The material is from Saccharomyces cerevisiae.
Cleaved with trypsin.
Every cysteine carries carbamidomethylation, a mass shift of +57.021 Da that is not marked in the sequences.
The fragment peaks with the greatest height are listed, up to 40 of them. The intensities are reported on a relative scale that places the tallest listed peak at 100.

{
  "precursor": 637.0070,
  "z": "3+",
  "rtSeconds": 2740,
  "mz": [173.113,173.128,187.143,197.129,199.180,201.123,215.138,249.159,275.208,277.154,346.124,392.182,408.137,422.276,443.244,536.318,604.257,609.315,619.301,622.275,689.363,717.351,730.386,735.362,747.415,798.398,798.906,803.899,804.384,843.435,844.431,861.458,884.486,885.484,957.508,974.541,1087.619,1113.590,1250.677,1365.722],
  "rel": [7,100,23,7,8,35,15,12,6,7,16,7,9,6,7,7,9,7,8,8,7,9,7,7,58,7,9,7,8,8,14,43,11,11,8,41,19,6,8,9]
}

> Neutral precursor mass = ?
It is 1907.999 Da, since (m/z − 1.00728) × 3 gives that value.

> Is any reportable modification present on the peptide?
No, there is none to report.

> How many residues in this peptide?
A total of 16 residues.

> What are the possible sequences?
SLLTEDYLLNPNNFKK
Estimated confidence: secure

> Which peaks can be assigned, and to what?
  275.208 y2
  422.276 y3
  536.318 y4
  747.415 y6
  861.458 y7
  974.541 y8
  1087.619 y9
  1250.677 y10
  1365.722 y11
  798.398 y13²⁺
  201.123 b2
  730.386 y6-NH3
  844.431 y7-NH3
  957.508 y8-NH3
  804.384 b7-H2O
  173.128 a2
  187.143 internal LT-CO
  197.129 internal LT-H2O
  215.138 internal LT
  249.159 internal YL-CO
  277.154 internal YL
  346.124 internal TED
  392.182 internal DYL
  408.137 internal EDY
  798.906 y13²⁺ 13C

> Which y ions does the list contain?
y2, y3, y4, y6, y7, y8, y9, y10, y11 and y13.

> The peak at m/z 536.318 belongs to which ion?
The ion observed at m/z 536.318 is y4. It represents the last 4 residues (NFKK), charge 1+.